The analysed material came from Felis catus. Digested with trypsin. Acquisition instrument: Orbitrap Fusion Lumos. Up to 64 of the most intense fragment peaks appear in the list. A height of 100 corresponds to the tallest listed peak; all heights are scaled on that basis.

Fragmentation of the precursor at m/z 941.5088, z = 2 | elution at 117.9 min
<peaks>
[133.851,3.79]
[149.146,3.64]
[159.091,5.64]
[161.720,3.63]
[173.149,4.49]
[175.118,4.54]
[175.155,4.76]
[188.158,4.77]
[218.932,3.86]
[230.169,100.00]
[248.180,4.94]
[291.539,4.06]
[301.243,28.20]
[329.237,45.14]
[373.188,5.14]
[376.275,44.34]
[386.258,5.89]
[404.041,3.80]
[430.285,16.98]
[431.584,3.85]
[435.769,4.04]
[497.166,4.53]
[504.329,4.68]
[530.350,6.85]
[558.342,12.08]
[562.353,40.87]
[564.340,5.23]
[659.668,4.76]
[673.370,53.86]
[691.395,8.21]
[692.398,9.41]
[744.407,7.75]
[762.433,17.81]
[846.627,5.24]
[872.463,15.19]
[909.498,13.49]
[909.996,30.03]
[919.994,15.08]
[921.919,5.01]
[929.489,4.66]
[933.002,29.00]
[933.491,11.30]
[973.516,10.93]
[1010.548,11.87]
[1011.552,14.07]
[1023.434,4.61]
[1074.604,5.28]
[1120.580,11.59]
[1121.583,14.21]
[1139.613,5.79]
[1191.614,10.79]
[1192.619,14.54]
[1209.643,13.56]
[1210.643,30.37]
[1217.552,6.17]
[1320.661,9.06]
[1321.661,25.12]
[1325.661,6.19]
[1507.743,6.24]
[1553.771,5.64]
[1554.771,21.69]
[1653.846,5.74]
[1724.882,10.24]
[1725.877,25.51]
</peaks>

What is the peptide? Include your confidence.
* [TMT6plex]-VTQDAQTFAEWK[TMT6plex] (99%)

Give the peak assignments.
159.091 imm. W, 230.169 whole tag, 301.243 a1, 329.237 b1, 376.275 y1, 430.285 b2, 530.350 a3, 558.342 b3, 562.353 y2, 673.370 b4, 691.395 y3, 744.407 b5, 762.433 y4, 872.463 b6, 909.498 y5, 973.516 b7, 1010.548 y6, 1011.552 y6 M+1, 1120.580 b8, 1121.583 y7-NH3, 1191.614 b9, 1192.619 y8-NH3, 1209.643 y8, 1320.661 b10, 1553.771 y11

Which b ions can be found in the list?
b1, b2, b3, b4, b5, b6, b7, b8, b9 and b10.

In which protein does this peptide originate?
Alpha-galactosidase (NAGA, A0ABI7ZHI5), residues 138 to 149.

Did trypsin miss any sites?
Missed cleavages: none.

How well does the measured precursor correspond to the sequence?
-0.4 ppm, based on a calculated m/z of 941.5092.